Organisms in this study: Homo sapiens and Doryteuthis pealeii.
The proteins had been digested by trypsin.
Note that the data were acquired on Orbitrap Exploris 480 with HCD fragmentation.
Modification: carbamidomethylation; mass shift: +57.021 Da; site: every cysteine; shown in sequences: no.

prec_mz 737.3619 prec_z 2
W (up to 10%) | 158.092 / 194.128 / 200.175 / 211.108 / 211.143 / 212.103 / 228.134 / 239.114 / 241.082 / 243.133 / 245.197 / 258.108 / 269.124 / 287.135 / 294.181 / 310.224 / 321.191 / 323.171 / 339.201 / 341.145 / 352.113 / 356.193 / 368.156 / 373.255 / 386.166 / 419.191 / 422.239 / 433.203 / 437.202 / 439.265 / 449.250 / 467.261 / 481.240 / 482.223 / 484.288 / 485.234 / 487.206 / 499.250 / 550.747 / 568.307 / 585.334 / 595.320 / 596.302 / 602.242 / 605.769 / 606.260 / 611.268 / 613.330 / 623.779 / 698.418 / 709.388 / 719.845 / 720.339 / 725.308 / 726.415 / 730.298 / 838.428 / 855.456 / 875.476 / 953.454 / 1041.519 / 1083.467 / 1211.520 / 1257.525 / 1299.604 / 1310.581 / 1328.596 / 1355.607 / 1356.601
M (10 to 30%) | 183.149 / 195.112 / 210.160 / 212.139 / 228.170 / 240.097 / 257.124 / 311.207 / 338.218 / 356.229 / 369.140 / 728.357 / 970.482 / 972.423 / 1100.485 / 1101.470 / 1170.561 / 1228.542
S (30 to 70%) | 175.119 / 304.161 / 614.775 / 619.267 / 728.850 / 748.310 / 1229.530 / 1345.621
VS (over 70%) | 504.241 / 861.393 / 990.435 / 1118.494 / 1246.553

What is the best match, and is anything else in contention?
KVQQELEDAEER
Conf.: 99%

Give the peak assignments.
y1 = 175.119, y2 = 304.161, y3 = 433.203, y4 = 504.241, y5 = 619.267, y6 = 748.310, y7 = 861.393, y8 = 990.435, y9 = 1118.494, y10 = 1246.553, y10^2 = 623.779, y11 = 1345.621, b2 = 228.170, b3 = 356.229, b4 = 484.288, b5 = 613.330, b6 = 726.415, b7 = 855.456, b8 = 970.482, b9 = 1041.519, b10 = 1170.561, b11 = 1299.604, y1-NH3 = 158.092, y2-NH3 = 287.135, y5-NH3 = 602.242, y6-H2O = 730.298, y8-H2O = 972.423, y9-H2O = 1100.485, y9-NH3 = 1101.470, y9-H2O^2 = 550.747, y10-H2O = 1228.542, y10-NH3 = 1229.530, y10-H2O^2 = 614.775, y11-NH3 = 1328.596, b2-H2O = 210.160, b2-NH3 = 211.143, b3-H2O = 338.218, b3-NH3 = 339.201, b4-NH3 = 467.261, b5-H2O = 595.320, b5-NH3 = 596.302, b6-NH3 = 709.388, b7-NH3 = 838.428, b8-NH3 = 953.454, a2 = 200.175, a5 = 585.334, a6 = 698.418, prec-H2O^2 = 728.357, prec-NH3^2 = 728.850, int. VQ = 228.134, int. QE-H2O = 240.097, int. EL = 243.133, int. QQ = 257.124, int. QE = 258.108, int. VQQ = 356.193, int. QQE-H2O = 368.156, int. QQE = 386.166, int. VQQE = 485.234, int. ELED = 487.206, int. QQEL = 499.250

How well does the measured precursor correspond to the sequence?
The calculated m/z is 737.3626, so the error is -1.0 ppm.